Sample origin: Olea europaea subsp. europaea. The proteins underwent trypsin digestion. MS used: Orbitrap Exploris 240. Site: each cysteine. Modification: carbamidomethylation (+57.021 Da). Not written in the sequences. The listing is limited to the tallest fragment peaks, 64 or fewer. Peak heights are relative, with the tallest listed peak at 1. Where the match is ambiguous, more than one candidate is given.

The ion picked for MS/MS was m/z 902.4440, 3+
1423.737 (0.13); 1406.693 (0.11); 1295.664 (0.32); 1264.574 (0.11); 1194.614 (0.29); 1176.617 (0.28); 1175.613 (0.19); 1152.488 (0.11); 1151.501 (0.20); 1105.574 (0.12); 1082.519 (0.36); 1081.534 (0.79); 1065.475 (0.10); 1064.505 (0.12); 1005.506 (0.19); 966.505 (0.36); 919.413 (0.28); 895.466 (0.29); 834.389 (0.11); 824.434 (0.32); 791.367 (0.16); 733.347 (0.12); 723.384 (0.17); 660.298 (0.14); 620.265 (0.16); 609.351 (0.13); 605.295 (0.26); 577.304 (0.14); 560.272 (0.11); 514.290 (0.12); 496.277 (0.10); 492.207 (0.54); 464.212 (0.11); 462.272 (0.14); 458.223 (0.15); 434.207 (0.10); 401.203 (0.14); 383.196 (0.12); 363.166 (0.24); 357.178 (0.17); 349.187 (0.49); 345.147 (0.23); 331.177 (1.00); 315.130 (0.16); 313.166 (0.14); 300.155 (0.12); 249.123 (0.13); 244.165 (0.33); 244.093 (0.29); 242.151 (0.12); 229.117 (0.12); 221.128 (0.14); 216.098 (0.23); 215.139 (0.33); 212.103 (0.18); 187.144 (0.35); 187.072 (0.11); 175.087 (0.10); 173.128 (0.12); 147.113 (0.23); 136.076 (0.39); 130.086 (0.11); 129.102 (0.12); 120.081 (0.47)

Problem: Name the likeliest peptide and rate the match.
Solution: FTNEIGEQYSIQTLDAATNFIW[+15.9949]K
Chance of being right: 90%

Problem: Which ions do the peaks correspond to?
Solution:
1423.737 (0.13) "y12"; 1406.693 (0.11) "y12-NH3"; 1295.664 (0.32) "y11"; 1264.574 (0.11) "b11-H2O"; 1194.614 (0.29) "y10"; 1176.617 (0.28) "y10-H2O"; 1175.613 (0.19) "?"; 1152.488 (0.11) "b10-NH3"; 1151.501 (0.20) "b10-H2O"; 1105.574 (0.12) "?"; 1082.519 (0.36) "?"; 1081.534 (0.79) "y9"; 1065.475 (0.10) "?"; 1064.505 (0.12) "y9-NH3"; 1005.506 (0.19) "?"; 966.505 (0.36) "y8"; 919.413 (0.28) "b8"; 895.466 (0.29) "y7"; 834.389 (0.11) "?"; 824.434 (0.32) "y6"; 791.367 (0.16) "?"; 733.347 (0.12) "?"; 723.384 (0.17) "y5"; 660.298 (0.14) "?"; 620.265 (0.16) "?"; 609.351 (0.13) "?"; 605.295 (0.26) "b5"; 577.304 (0.14) "?"; 560.272 (0.11) "?"; 514.290 (0.12) "?"; 496.277 (0.10) "?"; 492.207 (0.54) "b4"; 464.212 (0.11) "a4"; 462.272 (0.14) "y3"; 458.223 (0.15) "int TNEI"; 434.207 (0.10) "int ATNF"; 401.203 (0.14) "int TLDA"; 383.196 (0.12) "?"; 363.166 (0.24) "b3"; 357.178 (0.17) "int NEI"; 349.187 (0.49) "y2"; 345.147 (0.23) "?"; 331.177 (1.00) "y2-H2O"; 315.130 (0.16) "int GEQ"; 313.166 (0.14) "?"; 300.155 (0.12) "int EIG"; 249.123 (0.13) "b2"; 244.165 (0.33) "?"; 244.093 (0.29) "int NE"; 242.151 (0.12) "int IQ"; 229.117 (0.12) "int LD"; 221.128 (0.14) "a2"; 216.098 (0.23) "int TN"; 215.139 (0.33) "int TL"; 212.103 (0.18) "?"; 187.144 (0.35) "int TL-CO"; 187.072 (0.11) "int GE"; 175.087 (0.10) "?"; 173.128 (0.12) "?"; 147.113 (0.23) "y1"; 136.076 (0.39) "imm. Y"; 130.086 (0.11) "y1-NH3"; 129.102 (0.12) "y1-H2O"; 120.081 (0.47) "imm. F"